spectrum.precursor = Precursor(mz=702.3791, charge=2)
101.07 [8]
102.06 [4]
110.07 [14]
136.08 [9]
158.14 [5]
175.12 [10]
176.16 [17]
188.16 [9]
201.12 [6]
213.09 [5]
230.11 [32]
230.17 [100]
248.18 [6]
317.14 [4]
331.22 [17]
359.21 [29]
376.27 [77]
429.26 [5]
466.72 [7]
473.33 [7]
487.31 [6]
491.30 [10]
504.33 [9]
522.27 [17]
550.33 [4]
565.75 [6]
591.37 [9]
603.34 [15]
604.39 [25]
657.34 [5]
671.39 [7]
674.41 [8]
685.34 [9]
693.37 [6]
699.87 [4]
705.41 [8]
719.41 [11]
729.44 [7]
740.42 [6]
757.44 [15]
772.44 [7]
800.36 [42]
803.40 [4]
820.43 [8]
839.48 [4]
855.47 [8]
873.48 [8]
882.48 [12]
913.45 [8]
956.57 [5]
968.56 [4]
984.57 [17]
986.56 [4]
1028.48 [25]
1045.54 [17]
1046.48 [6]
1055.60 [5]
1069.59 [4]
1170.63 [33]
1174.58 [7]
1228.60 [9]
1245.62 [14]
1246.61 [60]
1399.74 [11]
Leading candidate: [+229.1629]-EYYDIDK[+229.1629] (confidence 99%)
Formula: C59[13C]8H100N10[15N]2O20
Error: +3.6 ppm
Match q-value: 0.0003
Taxon: Nematostella vectensis
Observed mass: 1402.744 Da
Residues whose order the peaks leave open: none
Labelled peaks:
102.06  imm E
136.08  imm Y
230.17  tag ion
331.22  a1
359.21  b1
376.27  y1
491.30  y2
522.27  b2
604.39  y3
657.34  a3
685.34  b3
693.37  precursor-H2O 2+
719.41  y4
800.36  b4
882.48  y5
913.45  b5
1028.48  b6
1045.54  y6

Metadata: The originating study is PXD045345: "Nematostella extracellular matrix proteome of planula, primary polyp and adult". Sample species: Nematostella vectensis. Protein cleavage by trypsin. Recorded on Q Exactive.